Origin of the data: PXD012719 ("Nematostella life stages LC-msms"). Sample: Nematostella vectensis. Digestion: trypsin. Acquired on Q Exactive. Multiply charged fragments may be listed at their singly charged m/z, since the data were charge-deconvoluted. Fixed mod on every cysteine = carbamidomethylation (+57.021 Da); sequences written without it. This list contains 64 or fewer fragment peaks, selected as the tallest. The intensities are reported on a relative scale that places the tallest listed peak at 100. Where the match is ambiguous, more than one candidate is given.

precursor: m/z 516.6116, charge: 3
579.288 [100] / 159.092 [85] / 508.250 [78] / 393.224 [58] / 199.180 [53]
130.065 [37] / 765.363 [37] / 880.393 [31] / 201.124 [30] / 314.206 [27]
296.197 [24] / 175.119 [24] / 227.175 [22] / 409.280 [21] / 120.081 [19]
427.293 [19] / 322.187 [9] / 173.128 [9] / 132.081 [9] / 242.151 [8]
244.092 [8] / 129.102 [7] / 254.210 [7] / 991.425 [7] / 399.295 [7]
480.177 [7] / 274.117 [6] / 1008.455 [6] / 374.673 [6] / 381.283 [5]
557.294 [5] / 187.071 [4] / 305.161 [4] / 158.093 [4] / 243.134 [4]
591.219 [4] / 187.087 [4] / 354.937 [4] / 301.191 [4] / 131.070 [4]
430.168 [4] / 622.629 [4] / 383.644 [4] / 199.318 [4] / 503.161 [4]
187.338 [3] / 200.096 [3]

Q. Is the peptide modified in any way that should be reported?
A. Modifications to report: none.

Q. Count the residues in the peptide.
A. Number of residues: 13.

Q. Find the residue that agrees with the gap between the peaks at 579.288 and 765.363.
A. The match is tryptophan (W): gap 186.075, residue mass 186.079.

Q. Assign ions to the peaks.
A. y1 +R (175.119); y2 +F (322.187); y3 +A (393.224); y4 +D (508.250); y5 +A (579.288); y6 +W (765.363); y7 +D (880.393); y8 +Q (1008.455); b2 +IL (227.175); b3 +S (314.206); b4 +L (427.293); y1-NH3 (158.093); y2-NH3 (305.161); y6-NH3^2 (374.673); y8-NH3 (991.425); b3-H2O (296.197); b4-H2O (409.280); a2 (199.180); a4 (399.295); internal-LS-CO (173.128); internal-AD (187.071); internal-LS (201.124); internal-IQ (242.151); internal-QD (244.092); internal-QDW (430.168); Imm-F (120.081); Imm-W (159.092)

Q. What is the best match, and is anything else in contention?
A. ILSLIQDWADAFR
Match confidence: very strong, 99%
Lower-ranked matches: none in contention

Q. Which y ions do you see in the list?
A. y1, y2, y3, y4, y5, y6, y7 and y8.

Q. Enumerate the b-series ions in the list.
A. b2, b3 and b4.

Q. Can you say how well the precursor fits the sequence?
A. Theory gives m/z 516.6121; the error is then -0.9 ppm.